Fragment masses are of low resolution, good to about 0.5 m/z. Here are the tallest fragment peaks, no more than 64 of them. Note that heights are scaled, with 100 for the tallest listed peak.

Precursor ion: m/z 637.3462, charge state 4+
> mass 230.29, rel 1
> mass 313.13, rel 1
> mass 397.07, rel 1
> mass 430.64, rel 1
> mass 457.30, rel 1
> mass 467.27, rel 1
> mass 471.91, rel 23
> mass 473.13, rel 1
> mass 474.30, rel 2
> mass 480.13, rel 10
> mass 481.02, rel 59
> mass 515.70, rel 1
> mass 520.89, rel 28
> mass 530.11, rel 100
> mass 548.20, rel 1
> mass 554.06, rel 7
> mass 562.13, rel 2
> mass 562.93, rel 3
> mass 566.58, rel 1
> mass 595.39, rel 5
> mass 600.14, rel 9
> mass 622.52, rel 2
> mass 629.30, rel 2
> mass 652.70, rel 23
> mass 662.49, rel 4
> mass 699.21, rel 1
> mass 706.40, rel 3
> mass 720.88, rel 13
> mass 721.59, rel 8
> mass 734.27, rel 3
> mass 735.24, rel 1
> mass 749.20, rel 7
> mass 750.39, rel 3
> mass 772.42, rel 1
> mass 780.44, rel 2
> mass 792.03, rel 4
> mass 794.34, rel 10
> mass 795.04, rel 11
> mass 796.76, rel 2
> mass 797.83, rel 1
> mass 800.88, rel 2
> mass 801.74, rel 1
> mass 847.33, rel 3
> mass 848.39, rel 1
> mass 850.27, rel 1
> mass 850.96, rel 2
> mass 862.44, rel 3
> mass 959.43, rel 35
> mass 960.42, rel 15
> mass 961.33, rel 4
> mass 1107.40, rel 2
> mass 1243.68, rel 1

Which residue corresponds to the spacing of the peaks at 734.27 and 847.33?
The residue mass of leucine or isoleucine (L/I) is 113.08, which matches the gap of 113.06.

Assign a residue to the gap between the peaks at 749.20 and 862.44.
For a gap of 113.24, the match is leucine or isoleucine (L/I), with residue mass 113.08.

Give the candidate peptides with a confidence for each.
1. [TMT6plex]-TVC[Carbamidomethyl]SGLVK[TMT6plex]HFPLDAMQER | 0.99

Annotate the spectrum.
y6 = 749.20; y7 = 862.44; y8 = 959.43; y8 2+ = 480.13; y10 2+ = 622.52; y11 2+ = 800.88; b5 = 734.27; b6 = 847.33; b8 2+ = 652.70; b9 2+ = 720.88; b9 3+ = 481.02; b10 2+ = 794.34; b10 3+ = 530.11; b12 3+ = 600.14; b5 isotope = 735.24; y6 isotope = 750.39; b6 isotope = 848.39; y8 isotope = 960.42

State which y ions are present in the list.
y6, y7, y8, y10 and y11.